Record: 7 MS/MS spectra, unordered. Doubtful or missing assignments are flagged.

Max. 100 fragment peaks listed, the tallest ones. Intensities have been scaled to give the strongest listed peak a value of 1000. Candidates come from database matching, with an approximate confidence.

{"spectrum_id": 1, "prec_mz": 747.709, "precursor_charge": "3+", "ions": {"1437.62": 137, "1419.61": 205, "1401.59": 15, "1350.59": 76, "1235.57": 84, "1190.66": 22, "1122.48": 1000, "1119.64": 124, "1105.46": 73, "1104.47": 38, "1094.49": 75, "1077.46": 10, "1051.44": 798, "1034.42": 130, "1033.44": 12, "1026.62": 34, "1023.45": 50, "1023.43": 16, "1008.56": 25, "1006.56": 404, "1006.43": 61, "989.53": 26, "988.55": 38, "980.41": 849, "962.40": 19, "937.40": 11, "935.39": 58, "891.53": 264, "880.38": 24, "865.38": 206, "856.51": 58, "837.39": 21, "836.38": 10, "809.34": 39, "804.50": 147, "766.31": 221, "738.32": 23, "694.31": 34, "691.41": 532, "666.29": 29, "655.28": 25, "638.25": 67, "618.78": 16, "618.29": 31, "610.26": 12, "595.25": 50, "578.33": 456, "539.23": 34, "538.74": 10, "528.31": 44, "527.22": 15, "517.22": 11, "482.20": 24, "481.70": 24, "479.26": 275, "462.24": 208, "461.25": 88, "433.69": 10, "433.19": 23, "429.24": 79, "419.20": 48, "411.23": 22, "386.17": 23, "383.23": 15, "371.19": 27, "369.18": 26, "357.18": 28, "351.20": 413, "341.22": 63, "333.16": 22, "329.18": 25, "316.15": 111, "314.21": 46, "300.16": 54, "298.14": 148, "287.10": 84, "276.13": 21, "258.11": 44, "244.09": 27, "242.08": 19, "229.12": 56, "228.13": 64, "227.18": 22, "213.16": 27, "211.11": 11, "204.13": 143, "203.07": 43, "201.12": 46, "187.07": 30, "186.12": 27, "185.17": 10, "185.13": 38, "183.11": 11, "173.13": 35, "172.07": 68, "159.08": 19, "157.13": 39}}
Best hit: (cam)-GGDVDHQVDAALDSLLVQFGK
Confidence: uncertain, 50%
Competing matches: anything else (uncertain, 50%)
Fragment matches: b11 (1122.48) | b9 (980.41) | b10 (1051.44) | y6 (691.41) | y5 (578.33) | y3 (351.20) | y9 (1006.56) | y4 (479.26) | y8 (891.53) | b7 (766.31) | y4-NH3 (462.24) | b8 (865.38) | b14-H2O (1419.61) | internal LDS-H2O (298.14) | y7 (804.50) | y2 (204.13) | b14 (1437.62) | b10-NH3 (1034.42) | y10 (1119.64) | internal LDS (316.15) | y4-H2O (461.25) | b3 (287.10) | b12 (1235.57) | internal LDSL (429.24) | b13 (1350.59) | a11 (1094.49) | b11-NH3 (1105.46) | b2 (172.07) | b6 (638.25) | internal QV (228.13) | internal LVQ (341.22) | internal LD (229.12) | internal ALD (300.16) | a10 (1023.45) | internal SL (201.12) | internal SLL (314.21) | internal DS (203.07) | internal AL-CO (157.13) | internal AL (185.13) | y9-H2O (988.55) | b11-H2O (1104.47) | internal SL-CO (173.13) | b12(2+) (618.29) | internal DA (187.07) | internal VDAA (357.18) | internal DAAL (371.19) | y2-H2O (186.12) | internal LV (213.16) | y9-NH3 (989.53) | b9-H2O(2+) (481.70) | b9-NH3(2+) (482.20) | b4 (386.17) | b8(2+) (433.19) | internal LL (227.18) | internal QFG (333.16) | internal QF (276.13) | a8 (837.39) | b9-H2O (962.40) | internal DA-CO (159.08) | a6 (610.26) | b10-H2O (1033.44) | internal SL-H2O (183.11) | b10-H2O(2+) (517.22) | internal LV-CO (185.17)

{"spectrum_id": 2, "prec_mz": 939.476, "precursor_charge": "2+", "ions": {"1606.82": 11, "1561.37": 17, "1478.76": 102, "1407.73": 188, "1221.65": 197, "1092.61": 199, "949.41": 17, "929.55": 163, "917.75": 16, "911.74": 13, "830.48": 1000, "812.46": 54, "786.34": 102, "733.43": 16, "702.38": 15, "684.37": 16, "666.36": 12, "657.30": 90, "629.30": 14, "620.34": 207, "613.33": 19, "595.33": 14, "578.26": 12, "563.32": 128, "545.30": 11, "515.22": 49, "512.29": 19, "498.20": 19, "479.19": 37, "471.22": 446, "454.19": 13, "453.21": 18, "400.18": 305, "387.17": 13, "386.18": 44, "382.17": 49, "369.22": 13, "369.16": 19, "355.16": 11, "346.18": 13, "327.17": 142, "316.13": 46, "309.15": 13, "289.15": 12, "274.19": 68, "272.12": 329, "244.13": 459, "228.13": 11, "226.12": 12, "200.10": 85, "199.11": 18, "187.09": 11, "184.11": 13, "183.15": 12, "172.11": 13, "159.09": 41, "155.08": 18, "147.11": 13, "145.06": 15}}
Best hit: (cam)-DVQAWEYVPLGPFTAK
Confidence: favoured, 65%
Competing matches: D(cam)VQAWEYVPLGPFTAK (outside chance, 5%); anything else (outside chance, 30%)
Fragment matches, taking the likeliest candidate: y8 (830.48) | a2 (244.13) | b4 (471.22) | b2 (272.12) | b3 (400.18) | y6 (620.34) | y10 (1092.61) | y11 (1221.65) | y12 (1407.73) | y9 (929.55) | y5 (563.32) | b6 (786.34) | y13 (1478.76) | b5 (657.30) | internal QA (200.10) | y8-H2O (812.46) | internal QAWE (515.22) | b3-H2O (382.17) | internal WE (316.13) | internal QAW (386.18) | imm(W) (159.09) | internal WEY (479.19) | internal PLGPF (512.29) | internal AWE-H2O (369.16) | internal PLGPFT (613.33) | b4-H2O (453.21) | internal GP (155.08) | b7 (949.41) | y7 (733.43) | a1 (145.06) | y1 (147.11) | internal QA-CO (172.11) | b4-NH3 (454.19) | internal AWE (387.17) | internal PFT (346.18) | internal WEYV (578.26) | y5-H2O (545.30) | internal VQ (228.13) | y14 (1606.82)

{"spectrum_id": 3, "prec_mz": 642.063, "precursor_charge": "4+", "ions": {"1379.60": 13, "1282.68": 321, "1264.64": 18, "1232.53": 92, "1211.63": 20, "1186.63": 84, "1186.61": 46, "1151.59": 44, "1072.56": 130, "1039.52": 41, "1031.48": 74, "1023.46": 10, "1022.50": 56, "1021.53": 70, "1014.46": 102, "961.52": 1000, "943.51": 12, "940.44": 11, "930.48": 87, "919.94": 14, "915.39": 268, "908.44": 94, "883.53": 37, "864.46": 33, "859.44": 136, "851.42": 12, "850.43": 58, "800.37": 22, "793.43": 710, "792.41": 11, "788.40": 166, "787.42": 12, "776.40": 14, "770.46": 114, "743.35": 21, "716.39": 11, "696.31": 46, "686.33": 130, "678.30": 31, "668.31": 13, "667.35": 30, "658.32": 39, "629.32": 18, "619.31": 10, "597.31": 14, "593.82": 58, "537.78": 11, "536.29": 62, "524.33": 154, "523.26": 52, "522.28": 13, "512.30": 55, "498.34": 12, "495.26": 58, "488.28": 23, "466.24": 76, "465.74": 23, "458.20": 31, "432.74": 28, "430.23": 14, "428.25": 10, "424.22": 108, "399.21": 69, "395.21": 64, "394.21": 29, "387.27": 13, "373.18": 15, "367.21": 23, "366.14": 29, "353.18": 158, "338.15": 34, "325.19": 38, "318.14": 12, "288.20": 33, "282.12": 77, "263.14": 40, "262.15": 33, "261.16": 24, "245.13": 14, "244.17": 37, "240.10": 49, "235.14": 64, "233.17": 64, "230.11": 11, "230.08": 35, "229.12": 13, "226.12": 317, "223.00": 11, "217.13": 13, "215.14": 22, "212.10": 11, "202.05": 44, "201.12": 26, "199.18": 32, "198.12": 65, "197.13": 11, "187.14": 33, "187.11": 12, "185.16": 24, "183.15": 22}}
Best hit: SGHLAGYGGDVW(diox)FPQPAPGDHVLR
Confidence: probable, 90%
Competing matches: none
Modifications: dioxidation on W12
Cleavages seen: 17 of 23
Order not shown by the fragments: S1-H3, P14-Q15, P18-D20, L23-R24
Fragment matches: y9 (961.52) | y7 (793.43) | internal PQ (226.12) | b10 (915.39) | y4 (524.33) | b7 (686.33) | y10-NH3 (1072.56) | y8-NH3(2+) (424.22) | b11 (1014.46) | b12 (1232.53) | y11 (1186.63) | b3 (282.12) | b5 (466.24) | internal PQ-CO (198.12) | b4 (395.21) | y10-H2O(2+) (536.29) | y11(2+) (593.82) | b6 (523.26) | internal GGD (230.08) | internal W(diox)F-CO (338.15) | y8 (864.46) | y2 (288.20) | b10(2+) (458.20) | y12(2+) (667.35) | internal W(diox)F (366.14) | internal PQPA (394.21) | y8(2+) (432.74) | a4 (367.21) | b9 (800.37) | b8 (743.35) | internal FPQ (373.18) | b13 (1379.60) | b7-H2O (668.31) | y3 (387.27) | internal VW(diox) (318.14) | y9-H2O (943.51)

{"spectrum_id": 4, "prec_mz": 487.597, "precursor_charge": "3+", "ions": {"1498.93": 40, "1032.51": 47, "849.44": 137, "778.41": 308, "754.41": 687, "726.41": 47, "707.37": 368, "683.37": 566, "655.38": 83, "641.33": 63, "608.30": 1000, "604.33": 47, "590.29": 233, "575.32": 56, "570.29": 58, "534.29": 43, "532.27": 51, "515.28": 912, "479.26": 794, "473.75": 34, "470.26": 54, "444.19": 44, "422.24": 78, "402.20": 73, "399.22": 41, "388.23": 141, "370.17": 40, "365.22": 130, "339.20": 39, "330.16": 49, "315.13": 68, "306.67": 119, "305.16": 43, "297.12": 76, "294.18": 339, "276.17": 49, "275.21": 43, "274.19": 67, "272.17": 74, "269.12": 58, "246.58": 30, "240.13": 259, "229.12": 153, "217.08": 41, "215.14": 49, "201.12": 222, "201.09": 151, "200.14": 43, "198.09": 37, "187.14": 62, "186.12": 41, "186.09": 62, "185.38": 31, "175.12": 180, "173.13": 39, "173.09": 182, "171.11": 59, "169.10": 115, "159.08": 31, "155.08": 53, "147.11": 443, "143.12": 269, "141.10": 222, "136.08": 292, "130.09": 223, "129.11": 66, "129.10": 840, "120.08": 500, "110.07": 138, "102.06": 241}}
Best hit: (cam)-KSEIPAAVEGGAFK
Confidence: favoured, 75%
Competing matches: K(cam)SEIPAAVEGGAFK (outside chance, 10%)
Protein match: 60S ribosomal protein L13 (BJF96_g9689, A0A2J8E699)
Fragment matches, taking the likeliest candidate: y6 (608.30) | b4 (515.28) | y1-H2O (129.10) | y5 (479.26) | b7 (754.41) | b6 (683.37) | imm(F) (120.08) | y1 (147.11) | y7 (707.37) | y2 (294.18) | y8 (778.41) | internal AV-CO (143.12) | y5(2+) (240.13) | imm(E) (102.06) | y6-H2O (590.29) | y1-NH3 (130.09) | internal VE-CO (201.12) | internal PA-CO (141.10) | internal VE (229.12) | y9 (849.44) | y3 (365.22) | b5(2+) (306.67) | internal PA (169.10) | a6 (655.38) | y4 (422.24) | b3 (402.20) | internal EGGA (315.13) | internal GGA (186.09) | internal AV (171.11) | y2-H2O (276.17) | internal SEI (330.16) | a7 (726.41) | internal SE (217.08) | b1 (186.12) | internal PAAV (339.20) | y10(2+) (473.75)

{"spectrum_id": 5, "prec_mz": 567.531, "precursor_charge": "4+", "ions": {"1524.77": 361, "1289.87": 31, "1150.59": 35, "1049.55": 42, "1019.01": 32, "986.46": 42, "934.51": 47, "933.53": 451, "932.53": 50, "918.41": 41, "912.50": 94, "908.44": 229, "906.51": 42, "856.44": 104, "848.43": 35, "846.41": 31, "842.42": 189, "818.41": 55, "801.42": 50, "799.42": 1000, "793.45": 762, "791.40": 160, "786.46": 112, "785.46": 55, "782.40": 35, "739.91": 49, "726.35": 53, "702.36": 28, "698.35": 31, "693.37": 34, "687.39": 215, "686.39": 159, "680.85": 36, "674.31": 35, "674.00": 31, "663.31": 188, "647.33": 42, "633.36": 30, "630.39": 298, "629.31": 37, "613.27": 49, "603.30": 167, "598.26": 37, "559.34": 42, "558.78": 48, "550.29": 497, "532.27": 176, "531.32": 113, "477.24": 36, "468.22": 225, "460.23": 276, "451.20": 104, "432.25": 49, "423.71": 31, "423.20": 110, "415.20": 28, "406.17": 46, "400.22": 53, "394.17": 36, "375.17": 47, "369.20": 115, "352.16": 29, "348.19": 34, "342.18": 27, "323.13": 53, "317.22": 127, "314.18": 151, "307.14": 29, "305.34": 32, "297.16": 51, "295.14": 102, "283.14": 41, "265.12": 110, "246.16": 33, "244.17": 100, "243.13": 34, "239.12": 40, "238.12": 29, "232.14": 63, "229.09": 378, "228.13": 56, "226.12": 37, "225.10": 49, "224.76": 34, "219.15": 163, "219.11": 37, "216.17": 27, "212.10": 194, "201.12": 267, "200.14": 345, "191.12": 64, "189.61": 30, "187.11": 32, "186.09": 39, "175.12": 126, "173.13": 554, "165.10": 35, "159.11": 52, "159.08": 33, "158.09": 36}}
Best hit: (cam)-GPANAFQPNYTHLPVAYHGR
Confidence: favoured, 70%
Competing matches: anything else (outside chance, 30%)
Fragment matches: y7 (799.42) | y13 (1524.77) | b5 (468.22) | b2 (212.10) | y4 (532.27) | y5 (603.30) | y1 (175.12) | y3 (369.20) | b5-NH3 (451.20) | y8 (912.50) | y2 (232.14) | y14-NH3(2+) (818.41) | b13-NH3(2+) (726.35) | y7(2+) (400.22) | internal PNYTH (613.27) | internal PNY (375.17) | y9 (1049.55) | b3 (283.14) | b6-NH3 (598.26) | internal PANAFQ (629.31) | y1-NH3 (158.09) | y10 (1150.59) | y7-NH3 (782.40) | b19(3+) (698.35) | y6 (702.36)

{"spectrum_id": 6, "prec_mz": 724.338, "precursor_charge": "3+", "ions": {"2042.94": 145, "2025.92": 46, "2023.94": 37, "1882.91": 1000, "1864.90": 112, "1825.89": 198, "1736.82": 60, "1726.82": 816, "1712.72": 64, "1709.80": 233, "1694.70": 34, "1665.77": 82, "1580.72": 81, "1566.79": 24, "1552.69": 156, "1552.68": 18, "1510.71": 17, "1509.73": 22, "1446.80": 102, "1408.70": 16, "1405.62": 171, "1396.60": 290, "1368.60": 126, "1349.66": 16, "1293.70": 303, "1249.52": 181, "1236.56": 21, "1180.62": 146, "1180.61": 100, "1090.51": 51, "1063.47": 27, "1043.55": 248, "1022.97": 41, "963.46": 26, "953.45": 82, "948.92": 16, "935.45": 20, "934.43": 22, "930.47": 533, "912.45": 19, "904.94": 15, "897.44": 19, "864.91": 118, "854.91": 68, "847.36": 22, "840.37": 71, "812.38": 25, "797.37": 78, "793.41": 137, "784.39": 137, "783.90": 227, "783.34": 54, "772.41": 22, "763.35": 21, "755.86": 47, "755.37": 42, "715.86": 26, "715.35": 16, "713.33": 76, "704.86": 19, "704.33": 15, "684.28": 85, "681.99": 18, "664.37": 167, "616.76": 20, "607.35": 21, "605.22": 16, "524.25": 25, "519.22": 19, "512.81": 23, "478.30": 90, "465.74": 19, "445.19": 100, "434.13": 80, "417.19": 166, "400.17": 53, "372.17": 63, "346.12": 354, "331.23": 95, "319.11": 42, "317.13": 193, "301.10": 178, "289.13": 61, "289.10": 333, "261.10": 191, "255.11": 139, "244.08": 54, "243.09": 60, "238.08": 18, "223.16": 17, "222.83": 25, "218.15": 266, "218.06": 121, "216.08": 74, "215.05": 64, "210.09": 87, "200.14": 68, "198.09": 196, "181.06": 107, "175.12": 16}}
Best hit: (cam)-AC(cam)GVC(cam)GTDLHIHEGEFIAK
Confidence: probable, 90%
Competing matches: none
Modifications: carbamidomethylation on the N-terminus, carbamidomethylation on C2 and carbamidomethylation on C5
Cleavages seen: 16 of 18
Protein match: Enoyl reductase (ER) domain-containing protein (BJF96_g212, A0A2J8F1L9)
Order not shown by the fragments: G6-T7, A18-K19
Fragment matches: y17 (1882.91) | y15 (1726.82) | y8 (930.47) | b3 (346.12) | b2 (289.10) | y11 (1293.70) | y2 (218.15) | y9 (1043.55) | y15-NH3 (1709.80) | y14(2+) (783.90) | y16 (1825.89) | internal C(cam)GV (317.13) | a2 (261.10) | internal C(cam)GT-H2O (301.10) | y6 (664.37) | a4 (417.19) | y18 (2042.94) | y7 (793.41) | internal C(cam)G (218.06) | y17-H2O (1864.90) | y10 (1180.61) | b4 (445.19) | y3 (331.23) | y4 (478.30) | internal C(cam)GTD (434.13) | y2-H2O (200.14) | y15-H2O(2+) (854.91) | y18-NH3 (2025.92) | internal C(cam)GT (319.11) | y14 (1566.79) | b15(2+) (847.36) | y5 (607.35) | y12(2+) (704.86) | y8(2+) (465.74) | y8-H2O (912.45) | b5 (605.22) | y16-NH3(2+) (904.94)

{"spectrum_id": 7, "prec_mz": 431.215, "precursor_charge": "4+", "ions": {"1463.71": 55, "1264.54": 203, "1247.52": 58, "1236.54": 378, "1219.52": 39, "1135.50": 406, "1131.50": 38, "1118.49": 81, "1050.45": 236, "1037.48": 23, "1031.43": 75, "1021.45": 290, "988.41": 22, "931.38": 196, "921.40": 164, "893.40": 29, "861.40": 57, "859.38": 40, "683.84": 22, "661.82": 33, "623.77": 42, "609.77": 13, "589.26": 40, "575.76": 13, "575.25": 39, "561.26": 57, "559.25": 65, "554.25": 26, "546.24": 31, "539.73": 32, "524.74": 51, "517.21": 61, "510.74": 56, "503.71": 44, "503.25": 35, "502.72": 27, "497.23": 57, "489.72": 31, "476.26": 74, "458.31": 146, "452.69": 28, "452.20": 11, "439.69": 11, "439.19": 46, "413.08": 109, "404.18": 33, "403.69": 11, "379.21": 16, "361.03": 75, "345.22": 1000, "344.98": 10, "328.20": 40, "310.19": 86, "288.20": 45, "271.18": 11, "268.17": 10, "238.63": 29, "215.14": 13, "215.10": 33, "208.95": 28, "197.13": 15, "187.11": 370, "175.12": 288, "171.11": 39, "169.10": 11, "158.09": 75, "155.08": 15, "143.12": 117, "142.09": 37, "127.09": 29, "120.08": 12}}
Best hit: DVPGLLGTTENELGIR plus a calcium ion in place of two protons (+37.947 Da), site not determined
Confidence: uncertain, 40%
Competing matches: anything else (uncertain, 60%)
Fragment matches: y3 (345.22) | b11 (1135.50) | a12 (1236.54) | a2 (187.11) | b10 (1021.45) | y1 (175.12) | b12 (1264.54) | y4 (458.31) | internal GL-CO (143.12) | y1-NH3 (158.09) | b12-NH3 (1247.52) | y2 (288.20) | y3-NH3 (328.20) | internal GL (171.11) | b2 (215.10) | internal PG-CO (127.09) | internal PG (155.08) | internal VP (197.13) | y2-NH3 (271.18) | internal PGL (268.17)

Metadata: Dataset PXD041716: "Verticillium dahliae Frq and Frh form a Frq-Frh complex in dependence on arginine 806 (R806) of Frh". This one is from Verticillium dahliae JR2. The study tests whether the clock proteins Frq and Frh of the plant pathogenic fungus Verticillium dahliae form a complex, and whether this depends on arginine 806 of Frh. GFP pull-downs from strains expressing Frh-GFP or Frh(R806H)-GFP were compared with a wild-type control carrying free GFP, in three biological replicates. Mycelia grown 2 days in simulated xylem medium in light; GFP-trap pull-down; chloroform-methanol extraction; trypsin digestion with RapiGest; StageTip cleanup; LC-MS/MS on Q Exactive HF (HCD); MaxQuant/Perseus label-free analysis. Digestion of the proteins employed trypsin. Measured on Q Exactive HF. Fragment m/z values are singly charged equivalents where a charge could be assigned, and as recorded otherwise.